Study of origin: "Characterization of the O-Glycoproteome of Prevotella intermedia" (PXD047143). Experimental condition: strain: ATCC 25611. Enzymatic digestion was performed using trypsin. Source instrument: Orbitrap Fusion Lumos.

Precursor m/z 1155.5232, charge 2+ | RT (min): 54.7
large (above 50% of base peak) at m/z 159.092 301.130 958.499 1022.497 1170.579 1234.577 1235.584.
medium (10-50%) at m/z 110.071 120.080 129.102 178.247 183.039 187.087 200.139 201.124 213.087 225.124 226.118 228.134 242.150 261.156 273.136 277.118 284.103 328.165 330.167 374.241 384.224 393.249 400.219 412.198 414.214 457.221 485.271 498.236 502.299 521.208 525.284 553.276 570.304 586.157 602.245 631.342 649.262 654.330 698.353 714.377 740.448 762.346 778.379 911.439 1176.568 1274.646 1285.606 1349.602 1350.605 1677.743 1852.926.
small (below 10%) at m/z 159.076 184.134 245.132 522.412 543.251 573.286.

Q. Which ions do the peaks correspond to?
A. 261.16 -> y2 +NK, 374.24 -> y3 +L, 502.30 -> y4 +Q, 631.34 -> y5 +E, 778.38 -> y6 +M(+15.99), 1022.50 -> y8 +PF, 1234.58 -> y10 +PD, 1349.60 -> y11 +D, 457.22 -> b4, 570.30 -> b5 +L, 485.27 -> y4-NH3, 714.38 -> y6-CH4SO, 958.50 -> y8-CH4SO, 1170.58 -> y10-CH4SO, 1285.61 -> y11-CH4SO, 553.28 -> b5-NH3, 129.10 -> a2, 414.21 -> int. WNL, 521.21 -> int. PFM(+15.99)E, 649.26 -> int. PFM(+15.99)EQ, 762.35 -> int. PFM(+15.99)EQL, 120.08 -> imm F, 159.09 -> imm W, 1235.58 -> y10 M+1, 1350.61 -> y11 M+1

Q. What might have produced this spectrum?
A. GVWNLEDFDPDPFM(+15.99)EQLNK, 99%

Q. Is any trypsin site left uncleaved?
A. No site was missed.

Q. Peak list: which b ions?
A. b4 and b5.

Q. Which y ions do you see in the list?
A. y2, y3, y4, y5, y6, y8, y10 and y11.